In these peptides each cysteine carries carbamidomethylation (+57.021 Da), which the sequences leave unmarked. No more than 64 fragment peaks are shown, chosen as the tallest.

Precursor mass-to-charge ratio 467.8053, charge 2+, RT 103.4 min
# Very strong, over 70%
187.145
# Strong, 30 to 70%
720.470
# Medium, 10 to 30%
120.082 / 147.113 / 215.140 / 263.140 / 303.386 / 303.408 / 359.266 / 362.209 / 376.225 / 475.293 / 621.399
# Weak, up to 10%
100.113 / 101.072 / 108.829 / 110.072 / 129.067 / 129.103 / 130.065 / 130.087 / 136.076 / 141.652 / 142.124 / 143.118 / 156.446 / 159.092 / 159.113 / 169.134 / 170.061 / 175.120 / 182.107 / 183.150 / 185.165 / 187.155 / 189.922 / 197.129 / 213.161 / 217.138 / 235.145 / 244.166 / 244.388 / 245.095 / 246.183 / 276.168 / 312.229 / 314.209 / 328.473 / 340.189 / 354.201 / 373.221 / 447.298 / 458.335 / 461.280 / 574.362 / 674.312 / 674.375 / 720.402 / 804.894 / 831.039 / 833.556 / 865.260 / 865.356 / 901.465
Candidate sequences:
* TLVYVLVK [99%]
PTMs: none; Monoisotopic mass: 933.5899 Da; Error: +6.6 ppm; Bonds covered: 7 of 7; Residues whose order the peaks leave open: none
Peak identities: 129.103 [y1-H2O], 130.087 [y1-NH3], 136.076 [imm. Y], 147.113 [y1], 185.165 [int. LV-CO], 187.145 [a2], 197.129 [b2-H2O], 213.161 [int. LV], 215.140 [b2], 235.145 [int. VY-CO], 246.183 [y2], 263.140 [int. VY], 312.229 [int. VLV], 314.209 [b3], 359.266 [y3], 362.209 [int. VYV], 376.225 [int. LVY], 458.335 [y4], 475.293 [int. LVYV], 621.399 [y5], 720.470 [y6], 833.556 [y7]

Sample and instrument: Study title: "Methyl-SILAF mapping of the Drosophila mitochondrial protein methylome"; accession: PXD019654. Organism(s): Drosophila melanogaster. Digested with trypsin. Ions fragmented via HCD.